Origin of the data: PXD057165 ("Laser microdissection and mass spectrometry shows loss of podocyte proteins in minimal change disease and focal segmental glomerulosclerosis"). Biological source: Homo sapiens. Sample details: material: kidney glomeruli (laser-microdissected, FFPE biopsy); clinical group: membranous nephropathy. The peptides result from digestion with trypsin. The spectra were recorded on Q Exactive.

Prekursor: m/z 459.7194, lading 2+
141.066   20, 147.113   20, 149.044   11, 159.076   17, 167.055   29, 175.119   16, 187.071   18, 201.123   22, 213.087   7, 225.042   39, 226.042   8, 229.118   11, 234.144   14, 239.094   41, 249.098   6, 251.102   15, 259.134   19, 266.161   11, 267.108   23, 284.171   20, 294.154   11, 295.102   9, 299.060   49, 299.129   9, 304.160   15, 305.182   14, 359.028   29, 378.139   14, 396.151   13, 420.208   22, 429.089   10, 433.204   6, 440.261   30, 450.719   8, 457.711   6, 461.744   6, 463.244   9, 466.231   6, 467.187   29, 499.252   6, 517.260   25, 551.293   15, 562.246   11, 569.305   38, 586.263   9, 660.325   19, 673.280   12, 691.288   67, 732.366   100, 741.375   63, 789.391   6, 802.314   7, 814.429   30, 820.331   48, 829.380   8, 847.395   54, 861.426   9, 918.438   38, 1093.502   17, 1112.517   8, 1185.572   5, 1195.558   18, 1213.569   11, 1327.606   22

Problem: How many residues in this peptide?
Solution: The peptide has 7 residues.

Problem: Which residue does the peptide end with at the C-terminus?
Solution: K = lysine.

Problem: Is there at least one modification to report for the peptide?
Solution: Yes. To be listed: formylation on K5.

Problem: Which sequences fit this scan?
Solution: ADYEK[Formyl]HK
Certainty: probable, 90%
Alternatives: none found

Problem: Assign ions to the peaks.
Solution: 147.113 [y1], 159.076 [a2], 187.071 [b2], 266.161 [y2-H2O], 284.171 [y2], 440.261 [y3], 551.293 [y4-H2O], 569.305 [y4], 586.263 [internal YEK[Formyl]H], 732.366 [y5], 829.380 [y6-H2O], 847.395 [y6]

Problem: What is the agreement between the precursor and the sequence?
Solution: That is an error of -0.1 ppm, since the calculated m/z is 459.7194.

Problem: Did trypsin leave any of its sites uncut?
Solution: Missed cleavages: none.

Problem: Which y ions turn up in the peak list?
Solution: y1, y2, y3, y4, y5 and y6.

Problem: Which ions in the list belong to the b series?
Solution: b2.